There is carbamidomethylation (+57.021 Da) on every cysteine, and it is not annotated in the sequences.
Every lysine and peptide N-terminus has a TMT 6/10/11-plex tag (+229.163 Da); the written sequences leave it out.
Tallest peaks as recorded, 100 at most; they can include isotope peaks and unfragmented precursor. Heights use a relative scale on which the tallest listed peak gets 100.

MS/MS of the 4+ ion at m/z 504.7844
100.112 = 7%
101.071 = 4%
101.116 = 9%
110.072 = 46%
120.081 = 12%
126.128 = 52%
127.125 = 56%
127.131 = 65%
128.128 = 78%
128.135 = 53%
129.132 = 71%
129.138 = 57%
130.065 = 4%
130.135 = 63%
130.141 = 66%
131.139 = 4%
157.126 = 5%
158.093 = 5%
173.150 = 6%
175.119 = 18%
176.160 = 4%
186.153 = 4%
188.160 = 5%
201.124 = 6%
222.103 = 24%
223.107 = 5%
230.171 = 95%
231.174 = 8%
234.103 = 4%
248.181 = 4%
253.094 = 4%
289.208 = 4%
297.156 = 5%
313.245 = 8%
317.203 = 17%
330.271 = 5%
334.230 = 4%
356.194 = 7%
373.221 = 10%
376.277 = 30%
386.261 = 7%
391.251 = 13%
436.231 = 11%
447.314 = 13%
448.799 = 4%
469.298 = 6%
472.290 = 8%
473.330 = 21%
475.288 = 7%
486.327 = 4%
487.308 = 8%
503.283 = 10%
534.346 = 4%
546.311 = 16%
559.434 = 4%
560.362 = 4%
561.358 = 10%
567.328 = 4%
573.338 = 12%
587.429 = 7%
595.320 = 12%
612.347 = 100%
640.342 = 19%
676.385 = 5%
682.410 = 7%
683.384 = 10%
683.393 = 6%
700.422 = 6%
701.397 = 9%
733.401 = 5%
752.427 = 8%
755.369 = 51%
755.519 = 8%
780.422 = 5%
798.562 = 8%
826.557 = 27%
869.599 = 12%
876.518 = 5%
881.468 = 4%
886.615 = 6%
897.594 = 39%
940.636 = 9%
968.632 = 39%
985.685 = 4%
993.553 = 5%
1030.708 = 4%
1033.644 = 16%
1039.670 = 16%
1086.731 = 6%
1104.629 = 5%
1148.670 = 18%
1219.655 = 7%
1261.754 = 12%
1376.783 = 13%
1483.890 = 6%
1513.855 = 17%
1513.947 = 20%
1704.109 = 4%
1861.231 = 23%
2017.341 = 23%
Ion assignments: 376.277 -> y1 +K; 447.314 -> y2 +A; 561.358 -> y3 +N; 676.385 -> y4 +D; 1033.644 -> y5 +K; 1148.670 -> y6 +D; 1261.754 -> y7 +I; 1376.783 -> y8 +D; 1513.855 -> y9 +H; 317.203 -> b1 +S; 640.342 -> b3 +WH; 755.369 -> b4 +D; 289.208 -> a1; 475.288 -> a2; 612.347 -> a3; 110.072 -> H immonium; 230.171 -> whole tag; 126.128 -> reporter; 127.125 -> reporter; 127.131 -> reporter; 128.128 -> reporter; 128.135 -> reporter; 129.132 -> reporter; 129.138 -> reporter; 130.135 -> reporter; 130.141 -> reporter; 131.139 -> reporter; 231.174 -> whole tag 13C
Best match: SWHDIDKDNAK (almost certain)
Modifications: only the fixed ones; Molecular formula: C81[13C]12H145N20[15N]3O26; Theoretical neutral mass: 2015.1045 Da; Share of listed intensity explained: 61%; Backbone bonds with an ion: 10 of 10; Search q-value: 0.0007; Taxon: Homo sapiens; Stretches of unproven order: none

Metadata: This one is from Homo sapiens. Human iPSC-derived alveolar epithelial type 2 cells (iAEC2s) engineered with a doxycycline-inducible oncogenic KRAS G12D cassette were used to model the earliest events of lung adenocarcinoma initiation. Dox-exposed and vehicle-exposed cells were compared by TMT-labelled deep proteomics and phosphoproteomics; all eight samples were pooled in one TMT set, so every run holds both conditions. Sample details: strain: iPSC line with NKX2-1 GFP and SFTPC tdTomato reporters; material: iPSC-derived alveolar epithelial type 2 cells; genotype: doxycycline-inducible KRAS G12D in AAVS1; extract: whole proteome; tmt mix: doxycycline vs vehicle. The enzyme used for digestion was trypsin. MS instrument: Q Exactive HF-X. Fragment m/z values are singly charged equivalents where a charge could be assigned, and as recorded otherwise.